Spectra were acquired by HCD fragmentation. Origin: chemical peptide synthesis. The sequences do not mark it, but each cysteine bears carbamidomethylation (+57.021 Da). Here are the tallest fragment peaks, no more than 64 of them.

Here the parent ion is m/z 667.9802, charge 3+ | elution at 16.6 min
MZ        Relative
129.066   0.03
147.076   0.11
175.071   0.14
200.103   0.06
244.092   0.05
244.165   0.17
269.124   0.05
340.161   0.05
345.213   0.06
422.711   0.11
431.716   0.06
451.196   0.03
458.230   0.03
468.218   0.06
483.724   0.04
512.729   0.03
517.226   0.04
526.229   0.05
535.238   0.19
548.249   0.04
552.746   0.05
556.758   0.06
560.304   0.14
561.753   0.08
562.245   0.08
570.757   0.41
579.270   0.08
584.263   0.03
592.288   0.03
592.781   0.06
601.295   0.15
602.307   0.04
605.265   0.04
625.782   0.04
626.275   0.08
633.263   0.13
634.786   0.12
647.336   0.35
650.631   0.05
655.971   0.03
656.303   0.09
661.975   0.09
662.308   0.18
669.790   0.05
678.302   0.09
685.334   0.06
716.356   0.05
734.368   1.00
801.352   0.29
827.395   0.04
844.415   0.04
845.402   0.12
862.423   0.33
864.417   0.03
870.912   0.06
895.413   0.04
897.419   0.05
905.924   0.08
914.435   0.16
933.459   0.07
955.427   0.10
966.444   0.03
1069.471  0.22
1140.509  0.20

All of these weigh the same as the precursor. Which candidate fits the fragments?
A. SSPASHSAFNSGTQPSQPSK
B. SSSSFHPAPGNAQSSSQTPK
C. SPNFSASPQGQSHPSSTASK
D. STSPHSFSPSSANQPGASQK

Selected: B, SSSSFHPAPGNAQSSSQTPK. Match counts for b and y ions: 2 for A, 23 for B, 0 for C and 0 for D.

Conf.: confident, 99%
Marked peaks:
y2+ 244.17
y3+ 345.21
y5+ 560.30
y6+ 647.34
y7+ 734.37
y8+ 862.42
y8++ 431.72
y9+ 933.46
y12++ 601.30
y14++ 685.33
y16++ 827.40
y17++ 870.91
y18++ 914.44
b2+ 175.07
b6+ 633.26
b8+ 801.35
b10+ 955.43
b11+ 1069.47
b11++ 535.24
b12+ 1140.51
b12++ 570.76
b13++ 634.79
b14++ 678.30
y7-H2O+ 716.36
y8-H2O+ 844.42
y8-NH3+ 845.40
y8-H2O++ 422.71
y9-H2O++ 458.23
y12-H2O++ 592.29
y12-NH3++ 592.78
y18-NH3++ 905.92
b3-H2O+ 244.09
b11-H2O++ 526.23
b12-H2O++ 561.75
b12-NH3++ 562.25
b13-H2O++ 625.78
b13-NH3++ 626.28
b14-NH3++ 669.79
a2+ 147.08
a6+ 605.27
p-H2O+++ 661.98
p-NH3+++ 662.31
AQ internal 200.10
PGN internal 269.12
APGN internal 340.16
PGNAQ internal 468.22